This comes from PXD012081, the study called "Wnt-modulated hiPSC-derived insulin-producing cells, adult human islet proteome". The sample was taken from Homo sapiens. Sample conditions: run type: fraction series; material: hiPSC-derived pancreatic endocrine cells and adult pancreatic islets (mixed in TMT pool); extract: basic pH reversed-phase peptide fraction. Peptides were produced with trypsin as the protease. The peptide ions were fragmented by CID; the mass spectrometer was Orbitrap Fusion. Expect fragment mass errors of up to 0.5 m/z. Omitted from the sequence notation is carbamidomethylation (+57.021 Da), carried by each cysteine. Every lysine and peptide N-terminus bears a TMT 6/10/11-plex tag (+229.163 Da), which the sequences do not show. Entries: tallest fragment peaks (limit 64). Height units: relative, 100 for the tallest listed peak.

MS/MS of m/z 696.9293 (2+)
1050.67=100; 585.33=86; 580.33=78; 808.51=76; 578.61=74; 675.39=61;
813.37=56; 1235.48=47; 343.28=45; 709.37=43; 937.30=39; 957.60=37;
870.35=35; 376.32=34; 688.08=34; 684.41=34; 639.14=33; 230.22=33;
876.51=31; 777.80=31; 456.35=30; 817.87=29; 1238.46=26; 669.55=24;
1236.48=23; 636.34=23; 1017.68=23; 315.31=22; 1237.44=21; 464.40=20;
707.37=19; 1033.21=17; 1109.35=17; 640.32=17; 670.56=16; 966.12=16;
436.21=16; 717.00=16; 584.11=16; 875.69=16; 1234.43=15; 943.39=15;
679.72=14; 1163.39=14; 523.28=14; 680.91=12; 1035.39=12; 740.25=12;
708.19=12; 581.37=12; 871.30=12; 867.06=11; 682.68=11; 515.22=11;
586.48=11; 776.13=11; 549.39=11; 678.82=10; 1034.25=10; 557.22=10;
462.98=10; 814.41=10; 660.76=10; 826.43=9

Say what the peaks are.
376.32 y1 +K
523.28 y2 +F
580.33 y3 +G
709.37 y4 +E
808.51 y5 +V
937.30 y6 +E
1050.67 y7 +L
343.28 b1 +I
456.35 b2 +L
585.33 b3 +E
684.41 b4 +V
813.37 b5 +E
870.35 b6 +G
1017.68 b7 +F
315.31 a1
557.22 a3
688.08 precursor-H2O++
581.37 y3 13C
586.48 b3 13C
814.41 b5 13C
871.30 b6 13C

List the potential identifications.
ILEVEGFK
Confidence in the match: confident